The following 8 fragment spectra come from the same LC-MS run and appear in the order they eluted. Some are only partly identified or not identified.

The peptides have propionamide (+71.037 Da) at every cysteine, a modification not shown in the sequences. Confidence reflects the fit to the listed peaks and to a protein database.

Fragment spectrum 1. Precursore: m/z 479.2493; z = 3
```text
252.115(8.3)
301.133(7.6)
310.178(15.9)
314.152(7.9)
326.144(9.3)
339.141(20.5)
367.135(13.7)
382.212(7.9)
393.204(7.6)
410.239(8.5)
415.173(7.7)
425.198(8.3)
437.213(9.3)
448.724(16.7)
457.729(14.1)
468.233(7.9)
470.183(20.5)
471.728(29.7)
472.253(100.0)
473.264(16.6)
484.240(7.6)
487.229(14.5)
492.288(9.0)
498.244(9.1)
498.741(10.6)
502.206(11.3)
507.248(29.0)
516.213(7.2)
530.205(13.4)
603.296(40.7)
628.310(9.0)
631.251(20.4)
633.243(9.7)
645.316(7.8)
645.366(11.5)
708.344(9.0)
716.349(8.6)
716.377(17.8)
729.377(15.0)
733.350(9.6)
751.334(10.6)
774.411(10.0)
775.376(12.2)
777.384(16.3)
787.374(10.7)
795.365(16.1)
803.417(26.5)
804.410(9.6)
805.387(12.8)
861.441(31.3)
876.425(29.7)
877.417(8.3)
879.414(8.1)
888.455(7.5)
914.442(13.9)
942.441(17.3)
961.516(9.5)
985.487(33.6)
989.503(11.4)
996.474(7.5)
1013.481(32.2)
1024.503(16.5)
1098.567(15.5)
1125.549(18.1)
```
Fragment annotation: y2 = 310.178; b3 = 326.144; b8^2+ = 471.728; b9-18^2+ = 498.244; b9-18^2+ 13C = 498.741; b9^2+ = 507.248; b11^2+ = 645.316; b6 = 708.344; b7 = 795.365; b8 = 942.441; a9 = 985.487; b9 = 1013.481
Plausible peptides:
* HTSRPESFAIYK - 98%
Mass error: +0.4 ppm
Stretches of unproven order: H1-S3, R4-E6

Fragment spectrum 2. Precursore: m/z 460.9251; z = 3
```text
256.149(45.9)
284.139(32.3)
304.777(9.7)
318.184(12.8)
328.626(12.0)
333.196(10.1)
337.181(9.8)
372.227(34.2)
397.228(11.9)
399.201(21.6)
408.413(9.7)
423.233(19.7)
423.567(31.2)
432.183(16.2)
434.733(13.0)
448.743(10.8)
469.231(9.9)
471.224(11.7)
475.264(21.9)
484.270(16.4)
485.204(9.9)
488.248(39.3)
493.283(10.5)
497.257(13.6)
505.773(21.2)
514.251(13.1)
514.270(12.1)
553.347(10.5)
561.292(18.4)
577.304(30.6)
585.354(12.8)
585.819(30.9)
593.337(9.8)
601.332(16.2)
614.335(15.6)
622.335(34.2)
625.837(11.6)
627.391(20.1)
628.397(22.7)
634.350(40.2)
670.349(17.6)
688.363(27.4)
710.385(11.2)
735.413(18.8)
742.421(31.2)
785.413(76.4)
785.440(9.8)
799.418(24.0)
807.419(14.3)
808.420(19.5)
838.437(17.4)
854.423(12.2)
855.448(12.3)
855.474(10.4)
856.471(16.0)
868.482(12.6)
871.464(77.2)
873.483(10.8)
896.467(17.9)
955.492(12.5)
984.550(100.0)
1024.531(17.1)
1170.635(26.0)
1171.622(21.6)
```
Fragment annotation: y3 = 372.227; b3 = 397.228; y10^3+ = 423.233; y8-17^2+ = 484.270; y9-17^2+ = 577.304; y9^2+ = 585.819; y10-17^2+ = 625.837; y5 = 627.391; y10^2+ = 634.350; y6 = 742.421; y7-17 = 854.423; y7 = 871.464; y8 = 984.550; y9 = 1170.635
Plausible peptides:
* IPWLEDRVPQK - 99%
Mass error: -1.9 ppm
From protein: Alpha-actinin-4 (ACTN4, O43707)
Protein positions: 313-323
Stretches of unproven order: R7-V8, P9-K11

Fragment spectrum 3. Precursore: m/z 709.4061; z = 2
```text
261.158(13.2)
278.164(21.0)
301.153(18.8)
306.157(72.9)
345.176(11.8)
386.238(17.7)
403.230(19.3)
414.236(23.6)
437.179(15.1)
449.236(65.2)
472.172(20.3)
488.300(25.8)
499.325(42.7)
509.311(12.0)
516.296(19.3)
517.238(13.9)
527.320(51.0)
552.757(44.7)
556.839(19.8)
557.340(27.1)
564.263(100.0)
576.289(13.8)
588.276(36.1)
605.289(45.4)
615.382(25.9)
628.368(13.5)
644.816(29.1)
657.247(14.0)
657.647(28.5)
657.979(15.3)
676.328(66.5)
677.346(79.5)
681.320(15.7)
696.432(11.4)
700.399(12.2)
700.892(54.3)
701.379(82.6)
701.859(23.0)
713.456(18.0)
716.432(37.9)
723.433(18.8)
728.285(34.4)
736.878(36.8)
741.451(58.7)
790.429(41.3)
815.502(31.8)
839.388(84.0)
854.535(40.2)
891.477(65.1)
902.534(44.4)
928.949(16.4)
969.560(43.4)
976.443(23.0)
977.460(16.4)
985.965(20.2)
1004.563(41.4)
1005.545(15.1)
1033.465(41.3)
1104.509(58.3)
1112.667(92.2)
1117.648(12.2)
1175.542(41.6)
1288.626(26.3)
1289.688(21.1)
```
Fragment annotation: y2 = 261.158; b3 = 301.153; y3-17 = 345.176; a4 = 386.238; b4 = 414.236; y4 = 449.236; a5 = 499.325; b5-18 = 509.311; b5 = 527.320; y5 = 564.263; b6 = 628.368; y6 = 677.346; precursor-18^2+ = 700.399; precursor-17^2+ = 700.892; a7 = 713.456; b7-18 = 723.433; b7 = 741.451; y7 = 790.429; b8 = 854.535; y8 = 891.477; b9 = 969.560; y9 = 1004.563; y10 = 1117.648; y12 = 1289.688
Plausible peptides:
* KGDILTLLN[Deamidated]STNK - 99%
Mass error: +10.7 ppm
From protein: Spectrin alpha chain, non-erythrocytic 1 (SPTAN1, Q13813)
Protein positions: 990-1002
Stretches of unproven order: G2-D3, S10-T11, N12-K13

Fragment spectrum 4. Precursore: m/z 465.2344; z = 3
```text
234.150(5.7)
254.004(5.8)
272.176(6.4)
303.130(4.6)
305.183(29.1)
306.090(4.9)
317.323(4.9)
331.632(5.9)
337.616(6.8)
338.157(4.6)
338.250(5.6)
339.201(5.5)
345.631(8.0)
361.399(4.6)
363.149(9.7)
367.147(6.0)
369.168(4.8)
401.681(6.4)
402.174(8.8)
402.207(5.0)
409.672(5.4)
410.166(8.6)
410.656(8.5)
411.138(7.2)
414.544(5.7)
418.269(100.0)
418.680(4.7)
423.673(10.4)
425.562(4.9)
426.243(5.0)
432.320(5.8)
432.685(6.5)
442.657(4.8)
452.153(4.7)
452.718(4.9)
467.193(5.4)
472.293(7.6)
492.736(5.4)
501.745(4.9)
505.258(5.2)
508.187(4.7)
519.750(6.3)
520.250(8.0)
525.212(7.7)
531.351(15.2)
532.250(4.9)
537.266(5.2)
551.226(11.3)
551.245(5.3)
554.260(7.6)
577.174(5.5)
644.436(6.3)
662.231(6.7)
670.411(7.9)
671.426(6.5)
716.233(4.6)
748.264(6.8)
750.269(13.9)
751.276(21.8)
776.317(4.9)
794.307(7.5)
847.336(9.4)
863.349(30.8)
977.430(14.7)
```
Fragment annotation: y3 = 305.183; y4 = 418.269; y5 = 531.351; y6 = 644.436; b6 = 750.269; b7 = 863.349
Plausible peptides:
* DLKPENLLLASK plus an iron(III) ion in place of three protons (+52.911 Da), site not determined - 40%
* something unlisted - 60%

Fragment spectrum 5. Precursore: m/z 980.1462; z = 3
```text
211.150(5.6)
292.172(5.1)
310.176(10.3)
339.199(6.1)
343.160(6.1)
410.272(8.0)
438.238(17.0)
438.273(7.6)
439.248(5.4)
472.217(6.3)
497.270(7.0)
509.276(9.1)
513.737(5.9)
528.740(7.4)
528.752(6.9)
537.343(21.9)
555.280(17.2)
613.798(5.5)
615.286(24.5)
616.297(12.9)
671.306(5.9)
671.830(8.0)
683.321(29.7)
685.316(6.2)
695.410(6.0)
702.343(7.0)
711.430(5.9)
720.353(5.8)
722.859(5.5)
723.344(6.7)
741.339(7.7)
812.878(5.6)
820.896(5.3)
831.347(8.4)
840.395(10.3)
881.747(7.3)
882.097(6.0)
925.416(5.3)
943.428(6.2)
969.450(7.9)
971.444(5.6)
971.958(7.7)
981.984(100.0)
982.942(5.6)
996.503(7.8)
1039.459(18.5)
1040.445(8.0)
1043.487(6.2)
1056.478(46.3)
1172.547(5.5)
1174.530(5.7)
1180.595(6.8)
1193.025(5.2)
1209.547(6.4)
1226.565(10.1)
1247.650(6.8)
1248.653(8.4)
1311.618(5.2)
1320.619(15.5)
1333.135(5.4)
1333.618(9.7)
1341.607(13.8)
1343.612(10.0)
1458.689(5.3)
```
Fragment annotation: y2 = 310.176; int(GLDG) = 343.160; y3 = 438.238; y4 = 509.276; y8^2+ = 528.740; b6 = 537.343; int(PLAGTD) = 555.280; y10^2+ = 613.798; y11^2+ = 671.306; y5 = 683.321; b8 = 695.410; y6 = 840.395; y7 = 969.450; y17^2+ = 971.958; b11 = 996.503; y8-17 = 1039.459; y8 = 1056.478; b13-18 = 1180.595; y22-17^2+ = 1193.025; y10-17 = 1209.547; y10 = 1226.565; y25-18^2+ = 1333.135; y25-17^2+ = 1333.618; y11 = 1341.607
Plausible peptides:
* GVVPLAGTDGETTTQGLDGLSER[Deamidated]CAQYK - 40%
* something unlisted - 60%

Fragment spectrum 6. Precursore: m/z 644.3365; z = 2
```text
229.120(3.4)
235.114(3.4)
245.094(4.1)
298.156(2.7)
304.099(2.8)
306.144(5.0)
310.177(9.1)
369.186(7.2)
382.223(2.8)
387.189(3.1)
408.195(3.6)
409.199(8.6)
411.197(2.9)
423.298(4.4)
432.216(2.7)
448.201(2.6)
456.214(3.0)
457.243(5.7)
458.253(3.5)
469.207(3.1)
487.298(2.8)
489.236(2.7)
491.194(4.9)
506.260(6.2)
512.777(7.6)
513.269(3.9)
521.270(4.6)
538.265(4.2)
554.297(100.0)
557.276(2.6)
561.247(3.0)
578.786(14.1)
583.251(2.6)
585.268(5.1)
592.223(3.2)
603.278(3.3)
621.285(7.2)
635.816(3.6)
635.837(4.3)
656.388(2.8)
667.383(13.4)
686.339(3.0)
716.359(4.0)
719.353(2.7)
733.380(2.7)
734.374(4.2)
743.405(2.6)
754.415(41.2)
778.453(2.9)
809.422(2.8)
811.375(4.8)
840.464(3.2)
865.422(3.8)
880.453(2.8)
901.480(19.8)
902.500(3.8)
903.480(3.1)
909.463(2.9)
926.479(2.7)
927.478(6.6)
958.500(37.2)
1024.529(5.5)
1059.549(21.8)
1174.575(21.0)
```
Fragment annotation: b2 = 229.120; int(TGF) = 306.144; y2 = 310.177; b4 = 387.189; int(PFY) = 408.195; y3 = 457.243; y9-18^2+ = 521.270; y4 = 554.297; y10-18^2+ = 578.786; b6-18 = 603.278; b6 = 621.285; precursor-17^2+ = 635.816; y5 = 667.383; b7-18 = 716.359; b7 = 734.374; y6 = 754.415; y7 = 901.480; y8 = 958.500; y9 = 1059.549; y10 = 1174.575
Plausible peptides:
* IDTGFSLPFYK - 99%
Mass error: +2.9 ppm
Stretches of unproven order: Y10-K11

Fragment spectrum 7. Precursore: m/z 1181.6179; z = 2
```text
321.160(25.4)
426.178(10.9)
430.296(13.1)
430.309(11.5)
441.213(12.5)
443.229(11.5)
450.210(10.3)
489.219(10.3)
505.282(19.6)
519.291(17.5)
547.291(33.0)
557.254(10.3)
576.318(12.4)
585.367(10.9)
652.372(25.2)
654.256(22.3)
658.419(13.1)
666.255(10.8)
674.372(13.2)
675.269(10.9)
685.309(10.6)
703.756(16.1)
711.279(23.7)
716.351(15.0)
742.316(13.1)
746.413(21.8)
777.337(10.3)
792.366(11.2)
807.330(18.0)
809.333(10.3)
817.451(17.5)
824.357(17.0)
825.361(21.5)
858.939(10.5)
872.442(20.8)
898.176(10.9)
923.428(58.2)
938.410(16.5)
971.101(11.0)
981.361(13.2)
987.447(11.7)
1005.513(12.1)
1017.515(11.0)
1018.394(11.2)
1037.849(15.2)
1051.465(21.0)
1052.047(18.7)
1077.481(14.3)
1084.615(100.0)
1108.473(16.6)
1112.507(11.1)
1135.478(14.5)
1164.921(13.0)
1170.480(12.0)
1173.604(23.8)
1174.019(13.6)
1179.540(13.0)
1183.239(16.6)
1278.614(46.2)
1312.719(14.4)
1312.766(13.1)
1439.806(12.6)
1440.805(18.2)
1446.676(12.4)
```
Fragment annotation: y2 = 321.160; y4 = 505.282; y5 = 576.318; b6 = 654.256; b7 = 711.279; y7 = 746.413; b8-17 = 807.330; y8 = 817.451; b8 = 824.357; b9 = 923.428; y11 = 1084.615; b12 = 1179.540; b13 = 1278.614; y15 = 1439.806; y15 13C = 1440.805
Plausible peptides:
* NFYGGN[Deamidated]GIVGAQVPLGAGIALACK - 80%
* N[Deamidated]FYGGNGIVGAQVPLGAGIALACK - 20%
Positional isomers that this scan does not fully resolve.
From protein: Pyruvate dehydrogenase E1 component subunit alpha, somatic form, mitochondrial (PDHA1, P08559)
Protein positions: 159-182

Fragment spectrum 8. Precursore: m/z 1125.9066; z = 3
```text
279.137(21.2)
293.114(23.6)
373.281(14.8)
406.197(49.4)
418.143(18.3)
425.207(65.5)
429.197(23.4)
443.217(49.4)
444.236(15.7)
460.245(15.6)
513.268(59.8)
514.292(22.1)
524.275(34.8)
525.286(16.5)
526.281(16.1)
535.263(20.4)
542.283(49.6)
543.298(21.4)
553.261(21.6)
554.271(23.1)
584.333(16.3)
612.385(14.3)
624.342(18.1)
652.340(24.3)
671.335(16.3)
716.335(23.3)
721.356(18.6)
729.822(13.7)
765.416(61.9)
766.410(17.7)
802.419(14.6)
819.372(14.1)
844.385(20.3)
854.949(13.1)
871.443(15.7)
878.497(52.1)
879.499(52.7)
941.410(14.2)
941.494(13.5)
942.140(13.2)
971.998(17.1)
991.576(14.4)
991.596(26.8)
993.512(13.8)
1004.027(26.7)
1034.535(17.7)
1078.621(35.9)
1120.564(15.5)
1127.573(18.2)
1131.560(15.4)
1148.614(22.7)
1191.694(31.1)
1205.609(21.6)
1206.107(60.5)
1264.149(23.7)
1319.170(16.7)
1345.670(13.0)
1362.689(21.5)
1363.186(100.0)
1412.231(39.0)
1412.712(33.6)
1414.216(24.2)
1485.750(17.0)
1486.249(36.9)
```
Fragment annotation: b2 = 293.114; b3 = 406.197; y5 = 513.268; b4-18 = 535.263; b4 = 553.261; a5 = 624.342; b5 = 652.340; b6-18 = 721.356; y8 = 871.443; y19^2+ = 1034.535; y22^2+ = 1205.609; y22^2+ 13C = 1206.107; y24^2+ = 1319.170; y25^2+ = 1362.689; y26^2+ = 1412.231; y27^2+ = 1485.750; y27^2+ 13C = 1486.249
Plausible peptides:
* EYIFVSNIDNLGATVDLYILNHLMNPPN[Deamidated]GK - 80%
* something unlisted - 20%

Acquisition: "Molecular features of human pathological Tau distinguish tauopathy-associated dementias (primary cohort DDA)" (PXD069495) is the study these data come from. The sample was obtained from Homo sapiens. Conditions of this sample: material: cerebral cortex; clinical group: Alzheimer disease; extract: sarkosyl-insoluble fraction. The digesting enzyme was trypsin. The mass spectrometer was timsTOF Pro.